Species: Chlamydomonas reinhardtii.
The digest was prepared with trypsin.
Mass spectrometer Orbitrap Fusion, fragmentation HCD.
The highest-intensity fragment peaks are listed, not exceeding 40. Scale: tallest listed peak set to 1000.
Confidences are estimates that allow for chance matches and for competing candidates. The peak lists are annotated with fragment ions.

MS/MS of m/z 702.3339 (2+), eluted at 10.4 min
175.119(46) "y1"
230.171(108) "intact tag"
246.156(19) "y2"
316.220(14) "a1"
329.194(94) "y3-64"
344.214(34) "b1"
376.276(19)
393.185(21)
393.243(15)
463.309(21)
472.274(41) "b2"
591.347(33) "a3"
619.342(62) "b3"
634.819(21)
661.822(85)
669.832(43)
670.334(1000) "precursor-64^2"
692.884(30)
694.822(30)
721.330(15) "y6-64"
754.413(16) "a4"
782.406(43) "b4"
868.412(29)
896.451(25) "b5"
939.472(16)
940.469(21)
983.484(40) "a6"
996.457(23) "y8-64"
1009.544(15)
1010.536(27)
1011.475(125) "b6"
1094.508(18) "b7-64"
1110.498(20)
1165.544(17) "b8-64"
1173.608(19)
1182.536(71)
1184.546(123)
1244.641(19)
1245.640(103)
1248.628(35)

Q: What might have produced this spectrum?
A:
1. [TMT6plex]-NQFYNDM[Oxidation]AR - 99%

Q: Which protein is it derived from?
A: Cytoplasmic dynein 2 heavy chain 1 (DHC1B, Q9SMH5), residues 2263 to 2271; it is shared, with other genes numbering 1.

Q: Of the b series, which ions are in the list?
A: b1, b2, b3, b4, b5 and b6.